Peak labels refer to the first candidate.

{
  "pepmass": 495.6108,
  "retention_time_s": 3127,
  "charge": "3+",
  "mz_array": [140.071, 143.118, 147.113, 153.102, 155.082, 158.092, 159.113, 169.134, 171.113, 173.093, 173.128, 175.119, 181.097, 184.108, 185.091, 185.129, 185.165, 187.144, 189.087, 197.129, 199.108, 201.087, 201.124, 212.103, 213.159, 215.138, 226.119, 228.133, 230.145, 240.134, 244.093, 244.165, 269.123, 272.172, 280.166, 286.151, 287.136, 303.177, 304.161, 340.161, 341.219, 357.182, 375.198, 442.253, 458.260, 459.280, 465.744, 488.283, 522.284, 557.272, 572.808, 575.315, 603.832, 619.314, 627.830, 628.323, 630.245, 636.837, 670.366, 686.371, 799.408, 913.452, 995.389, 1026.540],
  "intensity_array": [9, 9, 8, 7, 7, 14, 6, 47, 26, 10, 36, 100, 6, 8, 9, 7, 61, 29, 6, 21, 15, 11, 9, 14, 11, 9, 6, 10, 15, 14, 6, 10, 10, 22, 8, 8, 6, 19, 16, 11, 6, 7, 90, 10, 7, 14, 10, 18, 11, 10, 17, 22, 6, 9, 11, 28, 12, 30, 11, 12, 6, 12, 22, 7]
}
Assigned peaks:
* 175.119 = y1
* 303.177 = y2
* 459.280 = y3
* 230.145 = y3^2+
* 465.744 = y7^2+
* 522.284 = y8^2+
* 572.808 = y9^2+
* 636.837 = y10^2+
* 686.371 = y11^2+
* 213.159 = b2
* 341.219 = b3
* 1026.540 = b9
* 158.092 = y1-NH3
* 286.151 = y2-NH3
* 442.253 = y3-NH3
* 670.366 = y5-NH3
* 799.408 = y6-NH3
* 913.452 = y7-NH3
* 627.830 = y10-H2O^2+
* 628.323 = y10-NH3^2+
* 185.165 = a2
* 187.144 = int(TL-CO)
* 197.129 = int(TL-H2O)
* 215.138 = int(TL)
* 228.133 = int(VQ)
* 244.093 = int(NE)
Proposed peptides:
  LVQTLNELDRQR (0.99)
Modifications: none | Error: -0.1 ppm | Intensity explained: 47% | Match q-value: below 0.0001 | Observed mass: 1483.811 Da

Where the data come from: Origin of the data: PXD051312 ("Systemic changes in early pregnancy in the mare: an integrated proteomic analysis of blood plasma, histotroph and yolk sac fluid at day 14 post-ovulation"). Organism(s): Equus caballus. Proteins were proteolysed with trypsin. Fragmentation type: HCD.